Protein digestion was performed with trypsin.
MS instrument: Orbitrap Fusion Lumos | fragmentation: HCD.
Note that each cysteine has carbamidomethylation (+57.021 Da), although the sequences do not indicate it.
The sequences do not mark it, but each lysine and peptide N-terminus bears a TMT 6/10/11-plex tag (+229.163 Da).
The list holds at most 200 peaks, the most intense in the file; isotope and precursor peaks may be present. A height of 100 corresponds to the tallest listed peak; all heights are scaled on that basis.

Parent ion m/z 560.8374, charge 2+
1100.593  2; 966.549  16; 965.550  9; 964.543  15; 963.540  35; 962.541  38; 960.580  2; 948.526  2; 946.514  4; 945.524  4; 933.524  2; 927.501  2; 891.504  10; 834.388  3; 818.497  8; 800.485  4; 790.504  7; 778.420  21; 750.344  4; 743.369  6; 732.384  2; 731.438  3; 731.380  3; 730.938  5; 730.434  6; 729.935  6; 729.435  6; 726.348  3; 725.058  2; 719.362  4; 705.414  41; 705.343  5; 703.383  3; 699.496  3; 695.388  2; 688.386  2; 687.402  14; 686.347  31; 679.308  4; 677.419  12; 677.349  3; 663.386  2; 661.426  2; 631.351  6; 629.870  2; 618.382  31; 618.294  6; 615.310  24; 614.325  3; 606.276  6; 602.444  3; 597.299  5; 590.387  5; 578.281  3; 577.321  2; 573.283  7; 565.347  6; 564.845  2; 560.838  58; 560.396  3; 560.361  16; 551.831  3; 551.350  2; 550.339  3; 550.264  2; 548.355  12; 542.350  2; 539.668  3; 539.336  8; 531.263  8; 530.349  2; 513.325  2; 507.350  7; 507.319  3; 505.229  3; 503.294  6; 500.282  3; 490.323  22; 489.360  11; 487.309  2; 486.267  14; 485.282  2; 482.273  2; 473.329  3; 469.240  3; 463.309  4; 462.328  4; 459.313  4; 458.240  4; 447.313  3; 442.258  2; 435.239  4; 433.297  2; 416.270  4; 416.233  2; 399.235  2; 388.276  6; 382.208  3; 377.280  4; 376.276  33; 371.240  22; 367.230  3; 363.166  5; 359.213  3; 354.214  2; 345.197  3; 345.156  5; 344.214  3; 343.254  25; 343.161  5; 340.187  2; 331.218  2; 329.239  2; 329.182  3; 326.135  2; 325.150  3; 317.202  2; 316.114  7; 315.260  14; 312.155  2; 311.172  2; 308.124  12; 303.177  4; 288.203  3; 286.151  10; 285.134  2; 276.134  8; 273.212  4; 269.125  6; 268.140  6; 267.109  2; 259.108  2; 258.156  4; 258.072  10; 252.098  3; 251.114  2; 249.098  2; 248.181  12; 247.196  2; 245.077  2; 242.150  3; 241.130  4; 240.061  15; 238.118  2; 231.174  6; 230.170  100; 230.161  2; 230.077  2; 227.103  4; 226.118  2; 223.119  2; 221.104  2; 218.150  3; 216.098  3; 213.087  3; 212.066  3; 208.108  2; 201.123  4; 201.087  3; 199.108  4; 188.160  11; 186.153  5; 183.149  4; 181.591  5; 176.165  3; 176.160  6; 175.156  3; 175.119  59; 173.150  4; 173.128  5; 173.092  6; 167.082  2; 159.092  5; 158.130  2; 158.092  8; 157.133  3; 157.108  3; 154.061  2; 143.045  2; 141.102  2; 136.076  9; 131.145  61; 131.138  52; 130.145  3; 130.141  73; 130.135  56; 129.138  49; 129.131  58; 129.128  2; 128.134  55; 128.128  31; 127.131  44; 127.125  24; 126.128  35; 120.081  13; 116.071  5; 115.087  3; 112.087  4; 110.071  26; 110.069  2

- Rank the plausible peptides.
  LFQSIQR
Conf.: 99%
Lower-ranked matches: none close

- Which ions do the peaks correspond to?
  112.087 → imm. R-NH3
120.081 → imm. F
126.128 → tag reporter
127.125 → tag reporter
127.131 → tag reporter
128.128 → tag reporter
128.134 → tag reporter
129.128 → tag reporter
129.131 → tag reporter
129.138 → tag reporter
130.135 → tag reporter
130.141 → tag reporter
130.145 → tag reporter
131.138 → tag reporter
131.145 → tag reporter
157.108 → y1-H2O
158.092 → y1-NH3
175.119 → y1
230.170 → intact tag
231.174 → intact tag isotope
286.151 → y2-NH3
303.177 → y2
311.172 → QSI-H2O internal
315.260 → a1
329.182 → QSI internal
343.254 → b1
345.156 → FQS-H2O internal
363.166 → FQS internal
399.235 → y3-NH3
462.328 → a2
485.282 → y4-H2O
486.267 → y4-NH3
490.323 → b2
503.294 → y4
551.831 → prec-H2O^2
560.838 → prec^2
590.387 → a3
614.325 → y5-NH3
618.382 → b3
631.351 → y5
677.419 → a4
687.402 → b4-H2O
688.386 → b4-NH3
705.414 → b4
778.420 → y6
790.504 → a5
800.485 → b5-H2O
818.497 → b5

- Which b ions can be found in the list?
  b1, b2, b3, b4 and b5.